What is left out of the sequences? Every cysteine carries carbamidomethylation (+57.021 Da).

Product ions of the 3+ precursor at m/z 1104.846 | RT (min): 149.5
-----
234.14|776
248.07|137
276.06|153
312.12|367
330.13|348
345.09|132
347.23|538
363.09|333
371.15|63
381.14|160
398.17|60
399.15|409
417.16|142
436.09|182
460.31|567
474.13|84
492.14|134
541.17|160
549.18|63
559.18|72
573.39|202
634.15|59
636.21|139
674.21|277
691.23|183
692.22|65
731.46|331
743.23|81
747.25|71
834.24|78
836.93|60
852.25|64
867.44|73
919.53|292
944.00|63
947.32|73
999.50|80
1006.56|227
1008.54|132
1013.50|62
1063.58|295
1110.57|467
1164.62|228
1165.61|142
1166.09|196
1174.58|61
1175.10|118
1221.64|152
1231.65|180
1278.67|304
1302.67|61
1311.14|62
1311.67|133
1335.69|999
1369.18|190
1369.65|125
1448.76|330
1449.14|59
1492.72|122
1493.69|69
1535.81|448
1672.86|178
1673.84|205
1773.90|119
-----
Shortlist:
  EAESCDCLQGFQ[Deamidated]LTHSLGGGTGSGMGTLLISK [very likely]
Chemical formula: C137H222N38O51S3 | Explained intensity: 80% | Bonds covered: 24 of 31 | Measured neutral mass: 3311.516 Da
Annotated peaks:
-----
234.14|776 <y2+>
248.07|137 <internal SC>
276.06|153 <internal CD>
312.12|367 <b3-H2O+>
330.13|348 <b3+>
345.09|132 <internal SCD-H2O>
347.23|538 <y3+>
363.09|333 <internal SCD>
371.15|63 <?>
381.14|160 <?>
398.17|60 <?>
399.15|409 <b4-H2O+>
417.16|142 <b4+>
436.09|182 <internal CDC>
460.31|567 <y4+>
474.13|84 <?>
492.14|134 <internal ESCD>
541.17|160 <?>
549.18|63 <internal CDCL>
559.18|72 <b5-H2O+>
573.39|202 <y5+>
634.15|59 <?>
636.21|139 <?>
674.21|277 <b6-H2O+>
691.23|183 <?>
692.22|65 <b6+>
731.46|331 <y7+>
743.23|81 <?>
747.25|71 <?>
834.24|78 <b7-H2O+>
836.93|60 <y18++>
852.25|64 <b7+>
867.44|73 <?>
919.53|292 <y9+>
944.00|63 <y20++>
947.32|73 <b8-H2O+>
999.50|80 <y21-H2O++>
1006.56|227 <y10+>
1008.54|132 <y21++>
1013.50|62 <?>
1063.58|295 <y11+>
1110.57|467 <y23++>
1164.62|228 <y12+>
1165.61|142 <?>
1166.09|196 <y24-NH3++>
1174.58|61 <y24++>
1175.10|118 <?>
1221.64|152 <y13+>
1231.65|180 <?>
1278.67|304 <y14+>
1302.67|61 <?>
1311.14|62 <y26++>
1311.67|133 <?>
1335.69|999 <y15+>
1369.18|190 <?>
1369.65|125 <?>
1448.76|330 <y16+>
1449.14|59 <?>
1492.72|122 <?>
1493.69|69 <?>
1535.81|448 <y17+>
1672.86|178 <y18+>
1673.84|205 <?>
1773.90|119 <y19+>
-----

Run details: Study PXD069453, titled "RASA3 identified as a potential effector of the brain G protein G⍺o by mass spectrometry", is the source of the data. Species sampled: Mus musculus. Sample details: material: whole brain lysate immunoprecipitate; treatment: anti-Gαo IP, GDP; dose: 100 µM nucleotide; extract: gel plug in-gel tryptic digest. Proteolysis: trypsin. Fragment spectra were generated by HCD and measured on Q Exactive Plus.